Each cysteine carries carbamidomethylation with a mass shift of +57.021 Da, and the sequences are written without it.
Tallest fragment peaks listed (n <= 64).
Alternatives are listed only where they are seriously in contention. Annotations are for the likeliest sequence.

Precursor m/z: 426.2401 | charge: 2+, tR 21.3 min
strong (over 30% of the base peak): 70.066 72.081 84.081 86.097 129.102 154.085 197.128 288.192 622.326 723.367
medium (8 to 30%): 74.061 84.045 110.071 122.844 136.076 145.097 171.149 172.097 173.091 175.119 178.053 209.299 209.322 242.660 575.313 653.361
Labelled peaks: 74.061 (T immonium); 84.081 (K-NH3 immonium); 175.119 (y1); 622.326 (y6); 723.367 (y7)
Top candidate: KTFAAASR
How sure: strong, 90%
Mods: none; Formula: C37H62N12O11; Calculated monoisotopic mass: 850.4661 Da; Explained intensity: 30%; Bond coverage: 3 of 7; From protein: Glutamine-dependent NAD(+) synthetase (nadE, A0A9R0NS99); Protein's organism: Amycolatopsis mediterranei; Neutral mass: 850.466 Da

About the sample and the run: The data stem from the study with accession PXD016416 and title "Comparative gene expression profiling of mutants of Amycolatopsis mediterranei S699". The sample is from Amycolatopsis mediterranei S699. Sample details: material: cells. Cleavage enzyme: trypsin. The instrument was Q Exactive.